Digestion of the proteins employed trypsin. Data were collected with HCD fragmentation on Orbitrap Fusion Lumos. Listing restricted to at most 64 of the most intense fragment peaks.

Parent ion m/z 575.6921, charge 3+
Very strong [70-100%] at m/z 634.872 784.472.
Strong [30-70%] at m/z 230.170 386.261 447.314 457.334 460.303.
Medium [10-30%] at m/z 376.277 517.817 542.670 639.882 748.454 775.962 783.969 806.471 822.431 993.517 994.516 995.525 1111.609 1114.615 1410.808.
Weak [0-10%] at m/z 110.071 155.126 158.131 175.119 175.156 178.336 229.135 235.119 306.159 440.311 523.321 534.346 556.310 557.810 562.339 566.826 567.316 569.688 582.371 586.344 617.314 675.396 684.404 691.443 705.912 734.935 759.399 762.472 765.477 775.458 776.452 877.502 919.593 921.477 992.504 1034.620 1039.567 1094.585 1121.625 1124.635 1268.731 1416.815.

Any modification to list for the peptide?
Yes, namely a TMT 6/10/11-plex tag on K2, a TMT 6/10/11-plex tag on K6 and a TMT 6/10/11-plex tag on K9.

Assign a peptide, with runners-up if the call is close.
VK(tmt)PHDK(tmt)DAK(tmt)
P(correct): 99%
Alternatives: -

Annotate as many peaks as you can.
110.07 (Imm-H), 230.17 (tag ion), 235.12 (internal PH), 376.28 (y1), 440.31 (b2-NH3), 447.31 (y2), 457.33 (b2), 460.30 (y4^2), 517.82 (y5^2), 542.67 (y8^3), 562.34 (y3), 569.69 (precursor-H2O^3), 582.37 (b6^2), 586.34 (y6^2), 634.87 (y7^2), 639.88 (b7^2), 675.40 (b8^2), 691.44 (b4), 806.47 (b5), 822.43 (internal PHDK(tmt)D), 919.59 (y4), 1034.62 (y5), 1268.73 (y7)